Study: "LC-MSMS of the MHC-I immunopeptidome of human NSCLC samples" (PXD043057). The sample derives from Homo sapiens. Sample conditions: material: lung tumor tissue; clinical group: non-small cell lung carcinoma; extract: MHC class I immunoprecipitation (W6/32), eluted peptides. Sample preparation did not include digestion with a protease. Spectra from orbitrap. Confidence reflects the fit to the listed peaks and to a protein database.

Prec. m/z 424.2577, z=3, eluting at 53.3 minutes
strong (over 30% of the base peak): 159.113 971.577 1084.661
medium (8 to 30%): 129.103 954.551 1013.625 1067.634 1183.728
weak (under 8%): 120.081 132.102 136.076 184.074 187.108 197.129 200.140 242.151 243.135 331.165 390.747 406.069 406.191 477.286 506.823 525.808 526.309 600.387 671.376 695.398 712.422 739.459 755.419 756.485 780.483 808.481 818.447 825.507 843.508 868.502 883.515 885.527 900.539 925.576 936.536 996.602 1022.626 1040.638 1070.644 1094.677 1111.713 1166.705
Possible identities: {"SVAKERARLQL": "almost certain"}
PTMs: none; Monoisotopic mass: 1269.7517 Da; Error: -0.4 ppm; Intensity explained: 60%; Bonds covered: 7 of 10; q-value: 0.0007; From protein: Prelamin-A/C (LMNA, P02545); Position in protein: 94-104; Taxon: Homo sapiens; Measured neutral mass: 1269.751 Da; Residues the ladder does not order: A7-Q10
Assignments:
* 132.10 = y1
* 600.39 = y5
* 756.49 = y6
* 885.53 = y7
* 1013.63 = y8
* 1084.66 = y9
* 1183.73 = y10
* 187.11 = b2
* 242.15 = y2-18
* 243.14 = y2-17
* 739.46 = y6-17
* 868.50 = y7-17
* 996.60 = y8-17
* 1067.63 = y9-17
* 1166.71 = y10-17
* 159.11 = a2
* 200.14 = int(AK)